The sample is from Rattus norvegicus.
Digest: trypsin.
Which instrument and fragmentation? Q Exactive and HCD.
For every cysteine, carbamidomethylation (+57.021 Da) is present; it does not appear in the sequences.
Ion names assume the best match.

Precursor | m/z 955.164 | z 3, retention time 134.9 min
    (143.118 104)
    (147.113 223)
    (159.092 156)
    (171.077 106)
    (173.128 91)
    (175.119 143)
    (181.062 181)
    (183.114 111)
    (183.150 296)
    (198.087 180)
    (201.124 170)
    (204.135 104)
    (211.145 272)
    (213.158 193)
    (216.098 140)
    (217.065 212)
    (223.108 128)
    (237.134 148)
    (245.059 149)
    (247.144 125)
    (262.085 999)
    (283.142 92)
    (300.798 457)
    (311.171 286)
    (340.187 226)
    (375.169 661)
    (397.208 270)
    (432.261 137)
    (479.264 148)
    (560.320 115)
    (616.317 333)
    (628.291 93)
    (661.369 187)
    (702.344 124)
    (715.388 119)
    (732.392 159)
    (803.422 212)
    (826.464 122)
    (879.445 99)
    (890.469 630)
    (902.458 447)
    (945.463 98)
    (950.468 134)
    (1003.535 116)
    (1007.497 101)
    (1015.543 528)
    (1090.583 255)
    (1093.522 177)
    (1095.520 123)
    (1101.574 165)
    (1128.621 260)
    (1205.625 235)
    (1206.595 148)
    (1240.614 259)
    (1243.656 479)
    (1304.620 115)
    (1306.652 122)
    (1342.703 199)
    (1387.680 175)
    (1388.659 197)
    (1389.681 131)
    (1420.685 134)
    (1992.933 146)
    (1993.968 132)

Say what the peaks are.
147.113 (y1), 159.092 (imm W), 171.077 (b2-H2O), 432.261 (y3), 560.320 (y4), 661.369 (y5), 702.344 (b6), 715.388 (y6-NH3), 732.392 (y6), 890.469 (y8), 902.458 (b8), 1015.543 (b9), 1090.583 (y10), 1128.621 (b10), 1205.625 (y11), 1243.656 (b11), 1306.652 (y12), 1342.703 (b12), 1420.685 (y13)

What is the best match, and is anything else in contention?
TSDRLETVILDVTNTDSISAATQWVK
Posterior probability: 99%

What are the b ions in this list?
b6, b8, b9, b10, b11 and b12.

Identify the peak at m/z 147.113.
Assignment for m/z 147.113: y1, i.e. the last residue (K), charge 1+.

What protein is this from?
17-beta-hydroxysteroid dehydrogenase type 6 (Hsd17b6, O54753), residues 73 to 98; it is shared, with other genes numbering 3.

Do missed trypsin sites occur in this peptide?
1, namely after R4.